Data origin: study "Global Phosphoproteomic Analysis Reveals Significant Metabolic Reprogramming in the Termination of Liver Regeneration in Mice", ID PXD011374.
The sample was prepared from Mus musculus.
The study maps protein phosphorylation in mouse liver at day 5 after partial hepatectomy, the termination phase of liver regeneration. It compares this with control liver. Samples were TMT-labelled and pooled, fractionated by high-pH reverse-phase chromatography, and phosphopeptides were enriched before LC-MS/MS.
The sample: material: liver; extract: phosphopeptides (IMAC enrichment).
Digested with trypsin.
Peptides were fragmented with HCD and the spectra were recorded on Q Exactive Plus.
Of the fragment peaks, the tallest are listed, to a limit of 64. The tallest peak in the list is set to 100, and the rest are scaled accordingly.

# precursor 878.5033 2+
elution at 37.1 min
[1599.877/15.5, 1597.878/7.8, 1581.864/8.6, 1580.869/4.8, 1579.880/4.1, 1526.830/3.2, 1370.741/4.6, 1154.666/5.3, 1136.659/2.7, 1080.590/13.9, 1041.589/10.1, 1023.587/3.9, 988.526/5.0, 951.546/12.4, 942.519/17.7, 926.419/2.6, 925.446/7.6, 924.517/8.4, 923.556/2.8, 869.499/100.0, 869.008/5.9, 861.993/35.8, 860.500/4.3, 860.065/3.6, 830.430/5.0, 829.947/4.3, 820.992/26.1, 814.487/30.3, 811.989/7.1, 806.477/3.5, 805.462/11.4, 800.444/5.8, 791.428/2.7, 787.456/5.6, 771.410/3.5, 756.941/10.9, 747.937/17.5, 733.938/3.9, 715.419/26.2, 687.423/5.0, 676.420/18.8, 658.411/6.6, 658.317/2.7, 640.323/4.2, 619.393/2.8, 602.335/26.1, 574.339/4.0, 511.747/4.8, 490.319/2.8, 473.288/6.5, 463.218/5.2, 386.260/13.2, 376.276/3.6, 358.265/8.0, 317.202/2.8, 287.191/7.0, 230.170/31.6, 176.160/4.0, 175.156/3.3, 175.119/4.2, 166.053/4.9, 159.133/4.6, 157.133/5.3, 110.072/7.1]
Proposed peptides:
1. (tmt)-ERWLQVLGELQR (moderate, 70%)
Assigned peaks:
m/z 175.119: y1
m/z 230.170: intact tag
m/z 602.335: y5
m/z 715.419: y6
m/z 814.487: b4
m/z 869.499: prec-H2O++
m/z 924.517: b5-H2O
m/z 942.519: b5
m/z 1023.587: b6-H2O
m/z 1041.589: b6
m/z 1136.659: b7-H2O
m/z 1154.666: b7
m/z 1581.864: b11